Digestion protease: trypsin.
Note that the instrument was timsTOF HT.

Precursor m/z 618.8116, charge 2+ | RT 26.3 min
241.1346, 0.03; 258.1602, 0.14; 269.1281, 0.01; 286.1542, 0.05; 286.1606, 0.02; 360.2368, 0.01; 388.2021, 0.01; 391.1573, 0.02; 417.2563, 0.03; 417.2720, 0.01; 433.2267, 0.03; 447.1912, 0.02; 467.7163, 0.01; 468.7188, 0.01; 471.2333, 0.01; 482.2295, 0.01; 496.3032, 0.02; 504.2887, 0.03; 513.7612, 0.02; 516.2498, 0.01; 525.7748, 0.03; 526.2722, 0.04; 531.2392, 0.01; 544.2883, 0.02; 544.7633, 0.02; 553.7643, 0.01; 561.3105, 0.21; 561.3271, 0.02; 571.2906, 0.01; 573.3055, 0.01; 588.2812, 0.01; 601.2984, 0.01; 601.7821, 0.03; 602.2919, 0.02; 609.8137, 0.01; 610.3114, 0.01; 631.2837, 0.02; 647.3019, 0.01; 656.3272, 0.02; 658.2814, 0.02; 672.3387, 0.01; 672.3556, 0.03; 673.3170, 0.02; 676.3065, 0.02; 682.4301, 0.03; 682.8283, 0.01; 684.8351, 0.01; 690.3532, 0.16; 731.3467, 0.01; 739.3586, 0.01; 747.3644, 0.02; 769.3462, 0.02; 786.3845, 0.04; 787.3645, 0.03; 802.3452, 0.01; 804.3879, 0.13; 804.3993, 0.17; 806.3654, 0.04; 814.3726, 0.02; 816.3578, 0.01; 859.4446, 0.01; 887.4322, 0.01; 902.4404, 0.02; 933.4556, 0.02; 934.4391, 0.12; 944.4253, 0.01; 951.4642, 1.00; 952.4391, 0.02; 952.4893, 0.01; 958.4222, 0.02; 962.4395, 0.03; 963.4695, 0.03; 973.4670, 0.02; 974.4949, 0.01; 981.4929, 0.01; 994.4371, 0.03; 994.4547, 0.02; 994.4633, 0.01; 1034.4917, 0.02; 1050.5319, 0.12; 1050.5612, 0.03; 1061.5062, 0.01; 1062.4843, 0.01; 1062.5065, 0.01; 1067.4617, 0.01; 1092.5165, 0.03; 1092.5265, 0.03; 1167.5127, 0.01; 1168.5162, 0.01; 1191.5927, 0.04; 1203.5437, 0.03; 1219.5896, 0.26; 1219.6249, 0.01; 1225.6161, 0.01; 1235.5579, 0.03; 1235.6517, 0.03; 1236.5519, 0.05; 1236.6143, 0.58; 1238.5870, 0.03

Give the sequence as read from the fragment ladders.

For precursor m/z 618.8116 and charge 2+: neutral mass 1235.609 Da.

Reading from the C-terminal end, the y series starts at water plus a proton (19.018):
y(n) 360.2368: +341.2190 = residues not identified by this step
y(n) 417.2563: +57.0195 = G
y(n) 504.2887: +87.0324 = S
y(n) 561.3105: +57.0218 = G
y(n) 690.3532: +129.0427 = E
y(n) 804.3993: +114.0461 = N
y(n) 951.4642: +147.0649 = F
y(n) 1050.5319: +99.0677 = V
Subtracting the last y ion from MH+: 186.08 = W

b ladder, read from the N-terminal end, beginning with a proton (1.007):
b2 286.1542: +285.1469 = a gap that fits E + R, or V + W (order open)
b3 433.2267: +147.0725 = F
b5 676.3065: +243.0798 = a gap that fits D + Q, or E + N (order open)
b(n) 1062.5065: +386.2000 = residues not identified by this step
Step from the final b ion to the whole peptide (MH+ - H2O): 156.10 = R

The complement of y 360.2368 lies 185.12 from b 1062.5065: a gap that fits G + K (order open)

From these steps alone: WVFNEGSG[185.12]R.

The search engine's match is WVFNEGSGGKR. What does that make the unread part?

- GK: calculated 185.116, observed 185.12
The whole peptide comes to 1235.605 Da, against 1235.609 measured.

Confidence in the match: 99%
Assignments: 258.1602 is a2 | 286.1542 is b2 | 360.2368 is y3 | 417.2563 is y4 | 433.2267 is b3 | 467.7163 is y9-NH3^2 | 504.2887 is y5 | 525.7748 is y10^2 | 544.2883 is y6-NH3 | 561.3105 is y6 | 609.8137 is parent-H2O^2 | 610.3114 is parent-H2O^2 isotope | 672.3387 is y7-H2O | 673.3170 is y7-NH3 | 676.3065 is b5 | 690.3532 is y7 | 786.3845 is y8-H2O | 787.3645 is y8-NH3 | 802.3452 is b7-H2O | 804.3993 is y8 | 933.4556 is y9-H2O | 934.4391 is y9-NH3 | 951.4642 is y9 | 1050.5319 is y10 | 1062.5065 is b10 | 1236.6143 is parent